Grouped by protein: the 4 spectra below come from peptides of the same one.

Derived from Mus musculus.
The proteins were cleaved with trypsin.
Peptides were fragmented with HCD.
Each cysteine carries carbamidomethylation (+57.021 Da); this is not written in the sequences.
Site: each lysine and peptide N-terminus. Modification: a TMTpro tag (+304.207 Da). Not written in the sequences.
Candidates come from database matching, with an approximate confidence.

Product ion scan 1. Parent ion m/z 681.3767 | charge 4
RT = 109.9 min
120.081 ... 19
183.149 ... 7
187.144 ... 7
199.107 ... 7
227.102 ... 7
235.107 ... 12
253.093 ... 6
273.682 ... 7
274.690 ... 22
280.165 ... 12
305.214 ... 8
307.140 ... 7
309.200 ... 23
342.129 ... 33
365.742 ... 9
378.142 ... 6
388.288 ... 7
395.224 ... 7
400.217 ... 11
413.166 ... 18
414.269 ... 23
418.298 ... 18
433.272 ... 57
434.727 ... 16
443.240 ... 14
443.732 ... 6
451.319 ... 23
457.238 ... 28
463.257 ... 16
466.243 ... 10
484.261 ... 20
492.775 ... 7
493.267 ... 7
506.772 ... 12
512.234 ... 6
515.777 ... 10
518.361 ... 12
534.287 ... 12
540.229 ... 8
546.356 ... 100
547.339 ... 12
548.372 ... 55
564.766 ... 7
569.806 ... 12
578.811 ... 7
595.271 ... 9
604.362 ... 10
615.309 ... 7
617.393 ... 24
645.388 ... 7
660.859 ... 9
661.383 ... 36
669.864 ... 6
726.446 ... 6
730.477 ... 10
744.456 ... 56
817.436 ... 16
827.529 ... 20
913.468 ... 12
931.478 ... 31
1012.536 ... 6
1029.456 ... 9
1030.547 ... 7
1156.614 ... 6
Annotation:
451.319: y1
548.372: y2
274.690: y2²⁺
463.257: y5²⁺
1012.536: y6
506.772: y6²⁺
433.272: b1
546.356: b2
744.456: b4
1156.614: b8
617.393: y3-H3PO4
309.200: y3-H3PO4²⁺
730.477: y4-H3PO4
365.742: y4-H3PO4²⁺
827.529: y5-H3PO4
414.269: y5-H3PO4²⁺
726.446: b4-H2O
518.361: a2
199.107: internal PT
227.102: internal PE
342.129: internal PED
378.142: internal PLS(ph)
413.166: internal PEDA
512.234: internal PEDAV
540.229: internal PTPED
305.214: whole tag
Ranking: {"QIPTPEDAVTILAGSPLS(ph)PK": "99%"}

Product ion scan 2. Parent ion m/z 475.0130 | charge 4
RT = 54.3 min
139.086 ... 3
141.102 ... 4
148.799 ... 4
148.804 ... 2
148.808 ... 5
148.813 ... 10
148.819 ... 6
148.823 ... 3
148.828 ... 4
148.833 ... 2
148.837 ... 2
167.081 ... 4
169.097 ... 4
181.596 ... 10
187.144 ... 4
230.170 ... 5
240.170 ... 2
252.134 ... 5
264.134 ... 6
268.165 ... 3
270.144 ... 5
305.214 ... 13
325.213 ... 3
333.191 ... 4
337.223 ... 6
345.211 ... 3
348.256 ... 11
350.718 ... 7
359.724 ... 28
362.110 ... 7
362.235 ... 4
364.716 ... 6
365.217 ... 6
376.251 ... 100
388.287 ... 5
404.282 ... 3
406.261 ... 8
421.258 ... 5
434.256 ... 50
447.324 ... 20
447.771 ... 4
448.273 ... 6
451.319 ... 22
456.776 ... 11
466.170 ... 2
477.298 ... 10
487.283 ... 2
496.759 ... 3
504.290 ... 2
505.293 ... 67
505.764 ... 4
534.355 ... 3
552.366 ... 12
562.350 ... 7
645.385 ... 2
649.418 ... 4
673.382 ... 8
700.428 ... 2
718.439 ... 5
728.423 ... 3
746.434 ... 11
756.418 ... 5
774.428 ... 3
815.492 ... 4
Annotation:
451.319: y1
552.366: y2
649.418: y3
325.213: y3²⁺
505.764: y6²⁺
434.256: b1
505.293: b2
673.382: b4
774.428: b5
534.355: y2-H2O
718.439: y4-H3PO4
359.724: y4-H3PO4²⁺
815.492: y5-H3PO4
456.776: y6-H3PO4²⁺
496.759: y6-H2O²⁺
487.283: b2-H2O
756.418: b5-H2O
406.261: a1
477.298: a2
645.385: a4
746.434: a5
141.102: internal AP-CO
169.097: internal AP
252.134: internal PAT-H2O
270.144: internal PAT
362.110: internal PPS(ph)
305.214: whole tag
Ranking: {"EAPATLPPS(ph)PTK": "99%"}

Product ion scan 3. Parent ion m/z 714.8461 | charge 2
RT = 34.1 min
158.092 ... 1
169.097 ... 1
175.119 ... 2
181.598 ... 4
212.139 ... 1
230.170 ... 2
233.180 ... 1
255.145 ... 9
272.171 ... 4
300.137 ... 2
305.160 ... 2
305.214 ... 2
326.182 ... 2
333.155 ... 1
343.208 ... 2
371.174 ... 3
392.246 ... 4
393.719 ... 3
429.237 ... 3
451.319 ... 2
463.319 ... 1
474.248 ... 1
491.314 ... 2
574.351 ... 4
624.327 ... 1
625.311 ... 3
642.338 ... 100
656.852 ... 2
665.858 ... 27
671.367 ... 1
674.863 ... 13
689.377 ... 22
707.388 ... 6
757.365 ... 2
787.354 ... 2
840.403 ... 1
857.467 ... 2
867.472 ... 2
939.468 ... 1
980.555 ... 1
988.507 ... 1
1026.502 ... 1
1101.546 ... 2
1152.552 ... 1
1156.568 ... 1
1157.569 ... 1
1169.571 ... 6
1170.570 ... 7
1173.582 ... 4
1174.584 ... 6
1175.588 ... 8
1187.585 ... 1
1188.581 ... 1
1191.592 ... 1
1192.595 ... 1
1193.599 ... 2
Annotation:
175.119: y1
272.171: y2
343.208: y3
474.248: y4
642.338: y6
757.365: y7
392.246: b1
491.314: b2
787.354: b4
158.092: y1-NH3
255.145: y2-NH3
326.182: y3-NH3
625.311: y6-NH3
840.403: y8-H3PO4
939.468: y9-H3PO4
574.351: b3-H3PO4
689.377: b4-H3PO4
857.467: b6-H3PO4
988.507: b7-H3PO4
463.319: a2
665.858: prec-H3PO4²⁺
169.097: internal PA
300.137: internal PAM
371.174: internal PAMA
305.214: whole tag
Ranking: {"SVT(ph)DPAMAPR": "99%"}

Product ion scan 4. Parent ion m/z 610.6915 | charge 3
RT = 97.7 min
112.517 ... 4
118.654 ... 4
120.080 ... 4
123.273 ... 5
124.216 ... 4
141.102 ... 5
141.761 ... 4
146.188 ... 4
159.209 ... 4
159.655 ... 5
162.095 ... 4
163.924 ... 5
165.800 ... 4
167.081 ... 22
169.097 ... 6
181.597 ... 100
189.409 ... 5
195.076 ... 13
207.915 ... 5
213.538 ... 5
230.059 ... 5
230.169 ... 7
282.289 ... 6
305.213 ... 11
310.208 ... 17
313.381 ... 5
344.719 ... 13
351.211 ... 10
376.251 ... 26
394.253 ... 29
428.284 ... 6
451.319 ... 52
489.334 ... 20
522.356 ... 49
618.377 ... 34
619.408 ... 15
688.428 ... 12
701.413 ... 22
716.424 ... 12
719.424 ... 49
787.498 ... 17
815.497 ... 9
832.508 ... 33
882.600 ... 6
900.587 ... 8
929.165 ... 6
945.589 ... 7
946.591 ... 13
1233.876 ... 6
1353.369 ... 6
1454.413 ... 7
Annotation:
451.319: y1
522.356: y2
619.408: y3
310.208: y3²⁺
376.251: b1
489.334: b2
618.377: b3
719.424: b4
832.508: b5
945.589: b6
688.428: y4-H3PO4
344.719: y4-H3PO4²⁺
787.498: y5-H3PO4
394.253: y5-H3PO4²⁺
900.587: y6-H3PO4
701.413: b4-H2O
141.102: internal PA-CO
169.097: internal PA
305.213: whole tag
Ranking: {"AIETLLVS(ph)PAK": "99%"}

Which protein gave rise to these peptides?
Nascent polypeptide-associated complex subunit alpha, muscle-specific form (Naca, P70670).